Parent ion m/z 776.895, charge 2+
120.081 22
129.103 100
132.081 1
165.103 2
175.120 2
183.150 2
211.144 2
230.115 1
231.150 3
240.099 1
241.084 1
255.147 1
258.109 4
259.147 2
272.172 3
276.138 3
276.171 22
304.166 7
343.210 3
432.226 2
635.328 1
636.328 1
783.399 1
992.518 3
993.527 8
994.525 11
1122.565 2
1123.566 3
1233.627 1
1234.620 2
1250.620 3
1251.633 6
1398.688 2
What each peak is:
  175.120 y1 +R
  272.172 y2 +P
  343.210 y3 +A
  992.518 y8
  304.166 b2 +(cam)-VF
  432.226 b3 +Q
  255.147 y2-17
  129.103 a1
  276.171 a2
  183.150 int. PL-28
  211.144 int. PL
  230.115 int. QE-28
  240.099 int. QE-18
  258.109 int. QE
  120.081 imm(F)
Putative peptide: (cam)-VFQEPLFYEAPR [75%]

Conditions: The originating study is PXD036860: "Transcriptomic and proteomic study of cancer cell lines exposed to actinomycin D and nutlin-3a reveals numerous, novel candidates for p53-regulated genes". The sample was sourced from Homo sapiens. Experimental condition: strain: A549; time: 48 h; medium: DMEM + 10% FBS 24 h, then serum-free DMEM 24 h. Proteins were proteolysed with trypsin. Mass spectrometer: Q Exactive. Fragmentation method: HCD.